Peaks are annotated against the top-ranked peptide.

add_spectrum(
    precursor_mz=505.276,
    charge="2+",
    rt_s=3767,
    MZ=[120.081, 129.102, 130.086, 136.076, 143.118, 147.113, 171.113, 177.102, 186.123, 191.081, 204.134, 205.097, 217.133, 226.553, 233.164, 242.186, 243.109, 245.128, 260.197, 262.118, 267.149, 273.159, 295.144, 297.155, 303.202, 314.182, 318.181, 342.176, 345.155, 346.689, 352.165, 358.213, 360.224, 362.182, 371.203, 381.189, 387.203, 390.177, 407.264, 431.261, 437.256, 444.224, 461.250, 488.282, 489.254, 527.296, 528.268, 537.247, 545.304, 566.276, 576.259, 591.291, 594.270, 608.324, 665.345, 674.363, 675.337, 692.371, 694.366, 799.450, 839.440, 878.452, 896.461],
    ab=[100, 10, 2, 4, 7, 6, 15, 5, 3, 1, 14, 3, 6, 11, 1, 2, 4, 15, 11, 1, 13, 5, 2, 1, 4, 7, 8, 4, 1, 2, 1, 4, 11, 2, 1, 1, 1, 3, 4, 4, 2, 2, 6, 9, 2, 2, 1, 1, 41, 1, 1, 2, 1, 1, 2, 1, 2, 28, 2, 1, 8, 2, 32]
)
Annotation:
mz,ion
147.113,y1 +K
204.134,y2 +G
303.202,y3 +V
360.224,y4 +G
431.261,y5 +A
488.282,y6 +G
545.304,y7 +G
692.371,y8 +F
346.689,y8²⁺
839.440,y9 +F
896.461,y10 +G
171.113,b2 +IG
318.181,b3 +F
129.102,y1-H2O
130.086,y1-NH3
186.123,y2-H2O
143.118,a2
177.102,internal GF-CO
205.097,internal GF
243.109,internal GGAG
262.118,internal FGG
267.149,internal FF-CO
295.144,internal FF
352.165,internal GFF
120.081,immonium F
Best candidate: IGFFGGAGVGK
Match confidence: very strong
Formula: C48H72N12O12 | Intensity explained: 73% | Neutral mass: 1008.537 Da | Stretches of unproven order: none

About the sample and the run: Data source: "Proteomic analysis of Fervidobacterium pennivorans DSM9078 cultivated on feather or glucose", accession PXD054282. Source organism: Fervidobacterium pennivorans DSM 9078. Sample conditions: strain: DSM 9078; genome: CP003260. The digesting enzyme was trypsin. Which instrument? Orbitrap Exploris 480.